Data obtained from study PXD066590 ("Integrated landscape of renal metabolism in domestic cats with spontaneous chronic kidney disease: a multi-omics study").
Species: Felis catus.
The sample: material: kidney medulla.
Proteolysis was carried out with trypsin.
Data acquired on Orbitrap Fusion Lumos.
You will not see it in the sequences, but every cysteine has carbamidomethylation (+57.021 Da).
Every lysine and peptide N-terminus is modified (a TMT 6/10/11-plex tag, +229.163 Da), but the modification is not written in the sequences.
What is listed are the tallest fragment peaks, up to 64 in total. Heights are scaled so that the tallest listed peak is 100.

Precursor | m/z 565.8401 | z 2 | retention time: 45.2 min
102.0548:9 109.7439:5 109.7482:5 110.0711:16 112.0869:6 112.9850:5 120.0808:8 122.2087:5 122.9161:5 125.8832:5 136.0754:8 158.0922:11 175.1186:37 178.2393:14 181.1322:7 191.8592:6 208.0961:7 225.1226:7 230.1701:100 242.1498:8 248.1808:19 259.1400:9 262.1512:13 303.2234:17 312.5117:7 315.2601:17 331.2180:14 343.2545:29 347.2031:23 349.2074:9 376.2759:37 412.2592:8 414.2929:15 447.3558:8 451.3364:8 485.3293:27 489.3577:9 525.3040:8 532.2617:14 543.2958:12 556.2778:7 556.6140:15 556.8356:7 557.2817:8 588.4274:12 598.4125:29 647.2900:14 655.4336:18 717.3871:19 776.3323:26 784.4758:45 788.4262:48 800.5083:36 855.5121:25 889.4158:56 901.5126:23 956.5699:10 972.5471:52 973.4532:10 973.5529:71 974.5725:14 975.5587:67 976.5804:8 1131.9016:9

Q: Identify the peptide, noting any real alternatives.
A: LAAIGEATR
Est. probability: 0.99
Could also be: none close

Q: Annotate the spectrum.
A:
175.12: y1
347.20: y3
717.39: y7
788.43: y8
343.25: b1
414.29: b2
485.33: b3
598.41: b4
655.43: b5
784.48: b6
855.51: b7
956.57: b8
158.09: y1-17
259.14: y2-17
315.26: a1
556.84: prec-18^2+
242.15: int. AIG
102.05: Imm-E
112.09: Imm-R-17
230.17: tag ion

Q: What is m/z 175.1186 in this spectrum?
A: Ion y1 is the peak at m/z 175.1186: the last residue (R), charge 1+.

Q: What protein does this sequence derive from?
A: Plectin (PYGM, A0ABI7VTX6), residues 2225 to 2233.

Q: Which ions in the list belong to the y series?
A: y1, y3, y7 and y8.

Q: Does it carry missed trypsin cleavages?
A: None present.